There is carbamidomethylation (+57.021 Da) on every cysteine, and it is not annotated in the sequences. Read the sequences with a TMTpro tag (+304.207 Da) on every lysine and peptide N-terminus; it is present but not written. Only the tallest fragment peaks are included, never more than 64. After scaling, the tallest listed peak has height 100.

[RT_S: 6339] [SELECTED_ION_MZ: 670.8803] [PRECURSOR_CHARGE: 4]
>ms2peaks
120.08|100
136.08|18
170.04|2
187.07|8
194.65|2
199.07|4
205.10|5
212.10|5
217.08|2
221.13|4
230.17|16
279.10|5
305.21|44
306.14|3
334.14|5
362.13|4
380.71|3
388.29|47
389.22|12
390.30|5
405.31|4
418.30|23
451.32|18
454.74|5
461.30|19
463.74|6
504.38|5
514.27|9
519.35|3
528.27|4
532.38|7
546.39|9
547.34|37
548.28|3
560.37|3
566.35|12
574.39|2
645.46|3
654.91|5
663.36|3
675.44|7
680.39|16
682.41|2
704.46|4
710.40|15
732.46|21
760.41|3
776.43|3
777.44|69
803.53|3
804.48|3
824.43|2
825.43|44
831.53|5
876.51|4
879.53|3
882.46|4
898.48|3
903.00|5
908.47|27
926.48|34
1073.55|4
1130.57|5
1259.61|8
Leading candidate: IEYDTFGELKVPNDK
Est. probability: 99%
Modifications: only the fixed ones; Chemical formula: C104[13C]21H197N21[15N]6O36; Mass error: -0.8 ppm
Labelled peaks: {"imm F": 120.08, "imm Y": 136.08, "int. GE": 187.07, "int. DT-H2O": 199.07, "int. FG": 205.10, "int. PN": 212.10, "int. DT": 217.08, "int. YD": 279.10, "tag ion": 305.21, "int. TFG": 306.14, "int. FGE": 334.14, "y_4-NH3++": 380.71, "y_4++": 389.22, "a_1+": 390.30, "b_1+": 418.30, "y_1+": 451.32, "int. KV-CO": 504.38, "a_2+": 519.35, "int. KV": 532.38, "int. LK": 546.39, "b_2+": 547.34, "y_2+": 566.35, "int. LKV": 645.46, "y_6++": 654.91, "y_3-NH3+": 663.36, "int. ELK": 675.44, "y_3+": 680.39, "a_3+": 682.41, "b_3+": 710.40, "int. GELK": 732.46, "y_4-NH3+": 760.41, "y_4+": 777.44, "y_9++": 804.48, "b_4+": 825.43, "y_5+": 876.51, "a_5+": 898.48, "b_10++": 903.00, "b_5-H2O+": 908.47, "b_5+": 926.48, "b_6+": 1073.55, "b_7+": 1130.57, "b_8+": 1259.61}

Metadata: Origin (species): Homo sapiens. Digested with trypsin. Spectra were recorded on Orbitrap Exploris 480 using HCD fragmentation.